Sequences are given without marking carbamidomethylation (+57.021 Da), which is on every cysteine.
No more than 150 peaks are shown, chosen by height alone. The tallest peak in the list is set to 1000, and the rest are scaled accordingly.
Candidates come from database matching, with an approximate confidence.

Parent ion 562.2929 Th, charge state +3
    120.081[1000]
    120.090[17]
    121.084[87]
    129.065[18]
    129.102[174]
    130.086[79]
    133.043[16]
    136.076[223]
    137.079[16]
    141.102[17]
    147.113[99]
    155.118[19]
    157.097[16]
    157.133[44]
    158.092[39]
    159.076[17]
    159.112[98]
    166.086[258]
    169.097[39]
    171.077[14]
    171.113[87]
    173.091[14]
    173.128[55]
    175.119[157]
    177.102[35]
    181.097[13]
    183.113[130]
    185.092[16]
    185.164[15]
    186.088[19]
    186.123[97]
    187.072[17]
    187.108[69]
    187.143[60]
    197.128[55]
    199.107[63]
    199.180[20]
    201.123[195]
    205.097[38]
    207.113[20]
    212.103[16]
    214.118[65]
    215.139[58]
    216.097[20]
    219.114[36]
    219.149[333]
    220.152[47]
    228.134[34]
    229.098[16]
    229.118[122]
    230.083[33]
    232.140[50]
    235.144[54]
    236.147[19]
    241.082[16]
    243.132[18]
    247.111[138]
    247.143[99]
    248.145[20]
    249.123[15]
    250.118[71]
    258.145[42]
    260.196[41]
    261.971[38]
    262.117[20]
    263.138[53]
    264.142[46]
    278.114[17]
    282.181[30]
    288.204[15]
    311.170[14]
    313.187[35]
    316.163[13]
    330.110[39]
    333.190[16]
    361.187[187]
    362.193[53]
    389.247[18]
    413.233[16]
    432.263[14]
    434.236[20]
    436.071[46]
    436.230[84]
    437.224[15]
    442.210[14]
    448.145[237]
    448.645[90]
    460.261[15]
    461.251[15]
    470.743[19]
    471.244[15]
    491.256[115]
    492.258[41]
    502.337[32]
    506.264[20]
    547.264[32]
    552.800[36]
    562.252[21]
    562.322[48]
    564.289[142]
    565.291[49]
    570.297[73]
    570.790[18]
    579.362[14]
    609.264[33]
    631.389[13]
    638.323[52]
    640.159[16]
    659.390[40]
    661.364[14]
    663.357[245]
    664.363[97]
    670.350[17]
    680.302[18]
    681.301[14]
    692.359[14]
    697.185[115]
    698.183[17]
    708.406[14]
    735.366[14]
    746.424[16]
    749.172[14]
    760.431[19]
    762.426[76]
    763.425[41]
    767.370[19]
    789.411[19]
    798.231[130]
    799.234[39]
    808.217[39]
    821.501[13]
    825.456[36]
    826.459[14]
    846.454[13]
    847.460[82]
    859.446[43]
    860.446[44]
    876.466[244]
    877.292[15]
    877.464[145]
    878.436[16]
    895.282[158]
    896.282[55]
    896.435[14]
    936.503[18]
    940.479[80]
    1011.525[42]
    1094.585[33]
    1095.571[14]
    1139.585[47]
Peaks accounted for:
| m/z | ion |
|---|---|
| 175.119 | y1 +R |
| 389.247 | y3 +LT |
| 502.337 | y4 +L |
| 825.456 | y7 +GEH |
| 413.233 | y7^2 |
| 940.479 | y8 +N[Deamidated] |
| 470.743 | y8^2 |
| 1011.525 | y9 +A |
| 506.264 | y9^2 |
| 1139.585 | y11 +GA |
| 570.297 | y11^2 |
| 670.350 | y13^2 +SL |
| 247.111 | b2 +VM[Oxidation] |
| 158.092 | y1-NH3 |
| 186.123 | y3-H2O^2 |
| 183.113 | b2-CH4SO |
| 229.098 | b2-H2O |
| 282.181 | b3-CH4SO |
| 219.114 | a2 |
| 471.244 | y8^2 iso1 |
| 826.459 | y7 iso1 |
Possible peptides:
* VM[Oxidation]VSLGAAN[Deamidated]GEHLLTR, 90%
PTMs: oxidation on M2 and deamidation on N9
Error: -2.7 ppm
Bonds covered: 9 of 15

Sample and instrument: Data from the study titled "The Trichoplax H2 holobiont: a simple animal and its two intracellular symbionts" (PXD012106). Sampled organism(s): Trichoplax sp. H2. Protein cleavage by trypsin. Instrument used: Q Exactive. Fragmentation used: HCD.